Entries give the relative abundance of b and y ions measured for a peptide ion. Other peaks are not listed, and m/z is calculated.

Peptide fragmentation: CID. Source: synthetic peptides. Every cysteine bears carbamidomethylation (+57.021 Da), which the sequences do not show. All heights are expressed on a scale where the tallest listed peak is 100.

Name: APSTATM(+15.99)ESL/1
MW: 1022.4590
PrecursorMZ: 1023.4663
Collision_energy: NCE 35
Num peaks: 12
357.177 8 b4
428.214 13 b5
495.212 5 y4
529.262 17 b6
596.260 57 y5
667.297 22 y6
676.297 14 b7
768.344 28 y7
805.340 100 b8
855.376 22 y8
892.372 81 b9
952.429 32 y9

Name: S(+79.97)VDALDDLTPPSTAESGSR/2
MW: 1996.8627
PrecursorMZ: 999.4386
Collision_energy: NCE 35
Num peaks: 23
382.101 1 b3
406.204 3 y4
453.138 2 b4
535.247 3 y5
566.222 2 b5
606.284 4 y6
681.249 2 b6
707.332 3 y7
794.364 2 y8
796.276 3 b7
808.892 2 y16^2+
866.405 5 y17^2+
891.417 5 y9
909.360 3 b8
915.939 3 y18^2+
988.469 100 y10
1010.408 3 b9
1089.517 18 y11
1202.601 2 y12
1317.628 3 y13
1392.593 1 b13
1432.655 3 y14
1545.739 2 y15

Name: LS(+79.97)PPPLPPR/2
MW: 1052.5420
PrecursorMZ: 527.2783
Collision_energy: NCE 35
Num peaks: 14
175.119 4 y1
272.172 2 y2
281.090 6 b2
290.184 1 y5^2+
338.711 3 y6^2+
369.224 23 y3
387.237 100 y7^2+
470.736 4 y8^2+
482.309 3 y4
579.361 2 y5
676.414 6 y6
685.332 6 b6
773.467 9 y7
879.438 2 b8

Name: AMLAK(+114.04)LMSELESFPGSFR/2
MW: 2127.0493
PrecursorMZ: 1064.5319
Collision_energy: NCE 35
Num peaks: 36
316.169 1 b3
322.187 2 y2
387.206 1 b4
409.219 3 y3
466.241 5 y4
545.275 3 b9^2+
563.294 100 y5
628.301 1 y11^2+
629.344 8 b5
710.362 34 y6
742.428 13 b6
797.394 52 y7
860.426 1 b15^2+
871.433 8 y14^2+
873.469 20 b7
906.951 4 y15^2+
926.437 34 y8
960.501 7 b8
963.493 7 y16^2+
1029.013 1 y17^2+
1039.521 28 y9
1089.543 11 b9
1168.563 15 y10
1202.627 16 b10
1255.595 39 y11
1331.670 24 b11
1386.636 36 y12
1418.702 18 b12
1499.720 26 y13
1565.770 57 b13
1662.823 2 b14
1719.844 1 b15
1741.858 4 y14
1806.876 2 b16
1812.895 1 y15
1953.945 3 b17

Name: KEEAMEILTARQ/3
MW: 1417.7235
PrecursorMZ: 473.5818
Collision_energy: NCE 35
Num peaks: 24
147.076 12 y1
229.616 3 b4^2+
238.135 6 y4^2+
258.145 1 b2
295.136 11 b5^2+
303.178 7 y2
351.219 6 y6^2+
359.657 4 b6^2+
374.215 25 y3
387.187 10 b3
415.740 4 y7^2+
416.199 21 b7^2+
458.225 17 b4
481.260 3 y8^2+
523.265 79 b9^2+
558.784 6 b10^2+
588.346 29 y5
589.265 12 b5
636.834 100 b11^2+
645.822 36 y11^2+
701.430 7 y6
718.308 22 b6
831.392 19 b7
944.476 3 b8

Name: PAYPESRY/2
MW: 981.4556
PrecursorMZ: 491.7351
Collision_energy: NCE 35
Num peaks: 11
169.097 24 b2
326.158 5 y5^2+
332.160 37 b3
401.198 8 b7^2+
407.690 28 y6^2+
425.214 10 y3
554.257 3 y4
558.256 4 b5
651.310 100 y5
814.373 32 y6
885.410 7 y7

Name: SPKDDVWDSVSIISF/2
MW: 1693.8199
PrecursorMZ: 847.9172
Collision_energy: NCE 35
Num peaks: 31
253.118 9 y2
313.187 2 b3
366.202 21 y3
414.698 1 b7^2+
428.214 3 b4
472.211 5 b8^2+
479.286 3 y4
515.727 4 b9^2+
543.241 9 b5
565.262 5 b10^2+
566.318 15 y5
608.778 15 b11^2+
642.309 61 b6
665.387 29 y6
721.862 100 b13^2+
752.419 33 y7
755.875 11 y13^2+
765.378 68 b14^2+
804.401 8 y14^2+
828.389 46 b7
867.446 4 y8
943.416 52 b8
1030.448 14 b9
1053.525 27 y9
1129.516 91 b10
1152.594 6 y10
1216.548 23 b11
1329.632 74 b12
1382.647 1 y12
1442.716 35 b13
1529.748 1 b14

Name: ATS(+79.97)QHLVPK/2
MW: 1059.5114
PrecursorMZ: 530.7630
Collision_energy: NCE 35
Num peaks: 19
173.092 1 b2
244.166 77 y2
340.090 3 b3
343.234 16 y3
359.650 4 b6^2+
361.221 5 y6^2+
409.184 2 b7^2+
444.721 17 y7^2+
456.318 8 y4
457.710 4 b8^2+
468.149 3 b4
495.244 5 y8^2+
593.377 6 y5
605.208 4 b5
718.292 13 b6
721.436 34 y6
817.360 100 b7
888.434 3 y7
914.413 2 b8

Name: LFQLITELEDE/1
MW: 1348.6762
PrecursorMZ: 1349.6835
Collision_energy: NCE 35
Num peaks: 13
389.218 2 b3
502.302 8 b4
505.214 2 y4
615.386 17 b5
716.434 10 b6
735.304 10 y6
845.477 51 b7
848.388 7 y7
958.561 72 b8
961.472 7 y8
1087.603 100 b9
1089.531 10 y9
1202.630 60 b10

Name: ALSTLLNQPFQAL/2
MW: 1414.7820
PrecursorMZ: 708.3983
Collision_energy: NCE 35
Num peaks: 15
272.160 7 b3
331.198 8 y3
373.208 13 b4
478.266 1 y4
486.292 21 b5
575.319 94 y5
599.376 80 b6
817.420 100 y7
841.478 51 b8
930.504 28 y8
1043.588 9 y9
1085.599 8 b10
1144.636 11 y10
1213.658 29 b11
1231.668 3 y11

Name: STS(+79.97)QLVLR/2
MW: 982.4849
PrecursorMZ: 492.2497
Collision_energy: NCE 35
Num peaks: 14
175.119 32 y1
189.087 27 b2
288.203 100 y2
356.085 5 b3
387.271 77 y3
398.210 13 y6^2+
448.734 10 y7^2+
484.144 68 b4
500.355 40 y4
597.228 20 b5
628.414 20 y5
696.296 13 b6
795.412 51 y6
809.380 10 b7

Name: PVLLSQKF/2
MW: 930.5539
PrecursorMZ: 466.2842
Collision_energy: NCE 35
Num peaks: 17
166.086 13 y1
197.128 42 b2
294.181 7 y2
310.213 31 b3
311.682 5 y5^2+
368.224 2 y6^2+
383.745 13 b7^2+
417.758 1 y7^2+
422.240 5 y3
423.297 22 b4
509.272 30 y4
510.329 13 b5
622.356 38 y5
638.387 13 b6
735.440 100 y6
766.482 20 b7
834.508 6 y7

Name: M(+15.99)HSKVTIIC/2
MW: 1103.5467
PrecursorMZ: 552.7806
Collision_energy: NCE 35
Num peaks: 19
179.048 68 y1
250.618 3 b4^2+
285.102 22 b2
292.133 78 y2
372.134 8 b3
405.217 11 y3
407.218 19 b7^2+
463.760 68 b8^2+
479.263 8 y8^2+
500.229 35 b4
506.264 27 y4
599.297 19 b5
605.333 8 y5
700.345 16 b6
733.428 19 y6
813.429 73 b7
820.460 46 y7
926.513 100 b8
957.519 5 y8